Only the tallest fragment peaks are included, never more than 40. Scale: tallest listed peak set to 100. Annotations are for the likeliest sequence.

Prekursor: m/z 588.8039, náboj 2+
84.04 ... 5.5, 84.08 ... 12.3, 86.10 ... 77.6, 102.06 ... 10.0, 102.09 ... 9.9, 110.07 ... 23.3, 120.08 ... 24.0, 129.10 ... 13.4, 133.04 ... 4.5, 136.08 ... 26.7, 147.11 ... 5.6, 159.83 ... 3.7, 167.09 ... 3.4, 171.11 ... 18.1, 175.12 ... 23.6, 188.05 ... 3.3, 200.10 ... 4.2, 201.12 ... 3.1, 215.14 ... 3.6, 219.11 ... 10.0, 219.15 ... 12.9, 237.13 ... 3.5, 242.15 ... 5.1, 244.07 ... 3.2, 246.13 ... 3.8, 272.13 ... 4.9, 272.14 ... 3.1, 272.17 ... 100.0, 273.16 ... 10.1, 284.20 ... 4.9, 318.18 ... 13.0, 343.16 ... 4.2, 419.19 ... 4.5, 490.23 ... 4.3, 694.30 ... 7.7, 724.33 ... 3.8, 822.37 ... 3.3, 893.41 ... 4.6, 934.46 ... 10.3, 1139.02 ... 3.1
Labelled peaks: imm(Q-NH3) (84.04), imm(L/I) (86.10), imm(Y) (136.08), b2 (171.11), y1 (175.12), internal-AQ (200.10), internal-GLA (242.15), y2 (272.17), b3 (284.20), y7 (822.37), y8 (893.41)
Match: IGLAQYSGDPR (firm)
Mods: none | Chemical formula: C51H81N15O17 | Monoisotopic mass: 1175.5935 Da | Matched intensity: 55% | Order taken from the database: I1-G2, Q5-D9

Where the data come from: Sample: Homo sapiens. The sample: material: cerebrospinal fluid. Digestion was done with trypsin. The mass spectrometer used for acquisition was Q Exactive. Charge deconvolution was applied to those fragments whose charge was readable.